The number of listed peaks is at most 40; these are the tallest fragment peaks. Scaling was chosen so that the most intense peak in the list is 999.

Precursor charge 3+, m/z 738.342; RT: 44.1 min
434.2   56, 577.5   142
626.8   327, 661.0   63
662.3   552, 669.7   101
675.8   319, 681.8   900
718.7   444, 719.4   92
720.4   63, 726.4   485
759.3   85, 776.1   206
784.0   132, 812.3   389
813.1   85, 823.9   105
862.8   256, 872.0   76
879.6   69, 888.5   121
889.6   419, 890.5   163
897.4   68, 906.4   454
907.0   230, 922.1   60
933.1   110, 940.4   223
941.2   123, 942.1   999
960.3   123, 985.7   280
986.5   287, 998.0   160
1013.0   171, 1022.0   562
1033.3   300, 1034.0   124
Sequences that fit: {"GLC[Carbamidomethyl]ASTGMDAMTHAIEGYVTK": "near certain"}
Mods: carbamidomethylation on C3; Theoretical neutral mass: 2211.9963 Da; Cleavages seen: 11 of 20; Protein match: Lactaldehyde reductase (C8U37_110110, A0A2T5IK45); Protein positions: 187-207; Taxon: Trichococcus patagoniensis; Order taken from the database: G1-L2, A10-I15, G17-T20
Peak assignments: 661.0 y12^2; 681.8 y19^3; 718.7 y13^2; 759.3 b15^2; 784.0 y14^2; 812.3 y15^2; 823.9 b16^2; 862.8 y16^2; 897.4 y17-H2O^2; 906.4 y17^2; 933.1 y18-H2O^2; 942.1 y18^2; 1013.0 y19-H2O^2; 1022.0 y19^2; 1034.0 b20^2

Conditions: The origin of the sample is Trichococcus patagoniensis. Conditions of this sample: strain: DSM 18806T; material: cells; treatment: growth at 30 °C; extract: French press lysate, in-gel tryptic digest; fraction: gel slice c. The digesting enzyme was trypsin. Run on LTQ Orbitrap, fragmented with CID. Fragment masses are of low resolution, good to about 0.5 m/z.